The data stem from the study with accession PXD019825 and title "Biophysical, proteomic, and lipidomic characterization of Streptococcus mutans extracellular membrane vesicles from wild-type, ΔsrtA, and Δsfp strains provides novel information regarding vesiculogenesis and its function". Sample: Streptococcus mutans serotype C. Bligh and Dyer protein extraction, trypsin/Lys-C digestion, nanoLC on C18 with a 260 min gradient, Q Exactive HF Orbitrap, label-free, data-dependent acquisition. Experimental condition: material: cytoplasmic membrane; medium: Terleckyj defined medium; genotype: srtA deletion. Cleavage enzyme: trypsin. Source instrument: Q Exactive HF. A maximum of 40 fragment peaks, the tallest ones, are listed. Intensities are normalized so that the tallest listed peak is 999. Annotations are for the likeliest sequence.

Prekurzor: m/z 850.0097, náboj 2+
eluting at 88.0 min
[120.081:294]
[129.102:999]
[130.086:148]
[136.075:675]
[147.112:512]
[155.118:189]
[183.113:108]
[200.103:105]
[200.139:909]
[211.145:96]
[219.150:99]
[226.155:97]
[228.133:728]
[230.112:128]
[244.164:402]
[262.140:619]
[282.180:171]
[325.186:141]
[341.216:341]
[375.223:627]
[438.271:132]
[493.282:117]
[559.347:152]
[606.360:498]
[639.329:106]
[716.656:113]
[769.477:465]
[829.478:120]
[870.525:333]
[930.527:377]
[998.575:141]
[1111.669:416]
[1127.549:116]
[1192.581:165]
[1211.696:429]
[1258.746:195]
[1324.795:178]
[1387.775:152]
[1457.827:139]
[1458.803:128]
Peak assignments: 120.081 -> immonium F, 129.102 -> y1-18, 130.086 -> y1-17, 147.112 -> y1, 200.103 -> int(AQ), 211.145 -> int(PI), 230.112 -> int(QT), 262.140 -> y2, 282.180 -> int(PIA), 375.223 -> y3, 559.347 -> y5, 606.360 -> b11^2, 769.477 -> y7, 829.478 -> b7, 870.525 -> y8, 930.527 -> b8, 998.575 -> y9, 1111.669 -> y10, 1211.696 -> b11, 1258.746 -> y11, 1324.795 -> b12, 1457.827 -> y13
Peptide matches:
* KLAQFLQTPIAIIDK (confidence 0.99)
Modified residues: none
Molecular formula: C80H135N19O21
Calculated mass: 1698.0080 Da
Error: -1.9 ppm
Explained intensity: 60%
Bonds covered: 11 of 14
From protein: Ribose-phosphate pyrophosphokinase 1 (prs1, Q8DWM2)
Protein positions: 182-196
Precursor neutral mass: 1698.005 Da
Order taken from the database: K1-L2, A3-Q4, P9-I10